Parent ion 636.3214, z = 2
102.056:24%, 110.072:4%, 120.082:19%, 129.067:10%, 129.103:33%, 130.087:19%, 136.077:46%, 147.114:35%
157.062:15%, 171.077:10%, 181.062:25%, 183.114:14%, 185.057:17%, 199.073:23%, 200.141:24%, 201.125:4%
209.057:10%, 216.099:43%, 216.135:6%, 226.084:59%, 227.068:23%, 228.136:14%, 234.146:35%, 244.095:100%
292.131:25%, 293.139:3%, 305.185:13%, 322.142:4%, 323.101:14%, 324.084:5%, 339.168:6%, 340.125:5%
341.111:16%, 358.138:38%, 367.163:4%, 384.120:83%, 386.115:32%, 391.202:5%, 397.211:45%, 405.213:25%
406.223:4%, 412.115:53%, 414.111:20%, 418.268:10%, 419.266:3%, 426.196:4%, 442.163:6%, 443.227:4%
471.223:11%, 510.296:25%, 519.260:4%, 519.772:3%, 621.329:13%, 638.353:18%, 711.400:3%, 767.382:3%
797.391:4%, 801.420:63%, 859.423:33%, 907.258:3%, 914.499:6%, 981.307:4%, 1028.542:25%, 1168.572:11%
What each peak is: 147.114 y_1 +K, 234.146 y_2 +S, 397.211 y_3 +Y, 510.296 y_4 +I, 638.353 y_5 +Q, 801.420 y_6 +Y, 914.499 y_7 +I, 1028.542 y_8 +N, 244.095 b_2 +NE, 358.138 b_3 +N, 471.223 b_4 +I, 129.103 y_1-H2O, 130.087 y_1-NH3, 216.135 y_2-H2O, 621.329 y_5-NH3, 226.084 b_2-H2O, 227.068 b_2-NH3, 340.125 b_3-H2O, 341.111 b_3-NH3, 216.099 a_2, 443.227 a_4, 200.141 int. NI-CO, 228.136 int. NI, 292.131 int. YQ, 391.202 int. NIY, 405.213 int. IYQ, 519.260 int. NIYQ, 102.056 imm(E), 136.077 imm(Y)
Candidate: NENIYQIYSK
Estimated confidence: 0.99
PTMs: none | Precursor error: +7.0 ppm | Intensity explained: 62% | Bond coverage: 8 of 9 | Precursor neutral mass: 1270.628 Da

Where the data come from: Sample source (organism): Homo sapiens. The sample: material: cell line. Enzymatic digestion was performed using trypsin. MS/MS fragmentation: HCD.